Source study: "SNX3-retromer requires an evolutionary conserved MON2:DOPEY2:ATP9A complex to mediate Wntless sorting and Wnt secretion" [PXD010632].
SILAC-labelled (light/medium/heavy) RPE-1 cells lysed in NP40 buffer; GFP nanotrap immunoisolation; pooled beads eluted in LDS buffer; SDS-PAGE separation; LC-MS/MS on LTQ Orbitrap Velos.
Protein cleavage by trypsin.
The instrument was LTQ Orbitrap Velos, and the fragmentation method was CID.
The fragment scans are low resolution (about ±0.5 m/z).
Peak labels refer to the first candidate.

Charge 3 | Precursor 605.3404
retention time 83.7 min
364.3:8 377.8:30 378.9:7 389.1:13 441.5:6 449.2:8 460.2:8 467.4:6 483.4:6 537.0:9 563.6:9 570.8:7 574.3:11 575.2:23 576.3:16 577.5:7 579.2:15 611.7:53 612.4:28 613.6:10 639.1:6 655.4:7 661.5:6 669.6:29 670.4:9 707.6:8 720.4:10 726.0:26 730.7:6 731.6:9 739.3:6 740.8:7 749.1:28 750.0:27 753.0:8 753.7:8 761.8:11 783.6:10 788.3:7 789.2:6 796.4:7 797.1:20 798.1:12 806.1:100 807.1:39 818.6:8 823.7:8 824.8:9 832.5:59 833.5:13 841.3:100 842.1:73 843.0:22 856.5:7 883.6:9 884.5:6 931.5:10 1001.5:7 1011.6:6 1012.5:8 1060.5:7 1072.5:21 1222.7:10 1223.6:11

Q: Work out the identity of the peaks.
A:
364.3 y4
655.4 y6
377.8 y7²⁺
883.6 y8
1012.5 y9
563.6 y10²⁺
1222.7 y11
611.7 y11²⁺
669.6 y12²⁺
806.1 y14²⁺
841.3 y15²⁺
931.5 b8
1060.5 b9
726.0 b12²⁺
761.8 b13²⁺
832.5 b15²⁺
460.2 b4-NH3
574.3 b5-H2O
823.7 b15-H2O²⁺
797.1 b14²⁺ or y14-H2O²⁺

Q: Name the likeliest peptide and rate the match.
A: K(+4)ALC(cam)DPLEEVR(+6)EAAAK(+4) - 0.99

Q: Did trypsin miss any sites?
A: No missed sites.

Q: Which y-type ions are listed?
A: y4, y6, y7, y8, y9, y10, y11, y12, y14 and y15.